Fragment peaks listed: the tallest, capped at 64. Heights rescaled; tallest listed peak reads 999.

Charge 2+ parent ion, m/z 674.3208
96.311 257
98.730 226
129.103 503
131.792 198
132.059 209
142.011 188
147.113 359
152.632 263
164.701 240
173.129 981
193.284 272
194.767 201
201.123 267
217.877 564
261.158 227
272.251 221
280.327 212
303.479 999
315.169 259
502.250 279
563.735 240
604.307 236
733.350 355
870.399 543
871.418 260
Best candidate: SLNYHENQTNK
Reliability: 0.99
Modifications: none | Chemical formula: C56H86N18O21 | Calculated mass: 1346.6215 Da | Precursor mass error: +4.1 ppm | Bonds covered: 7 of 10 | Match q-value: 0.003 | Protein match: Proteasome subunit beta (Prosbeta1, Q95SA6) | Protein positions: 77-87 | Termini: one end was not made by the enzyme | Order not shown by the fragments: S1-L2, N7-T9
Annotation:
129.103 y1-H2O
147.113 y1
173.129 a2
201.123 b2
261.158 y2
315.169 b3
604.307 y5
733.350 y6
870.399 y7

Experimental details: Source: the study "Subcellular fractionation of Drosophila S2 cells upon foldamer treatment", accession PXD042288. Sampled organism(s): Drosophila melanogaster. The protease used was trypsin. The instrument in this experiment was Q Exactive HF; ions were fragmented by HCD.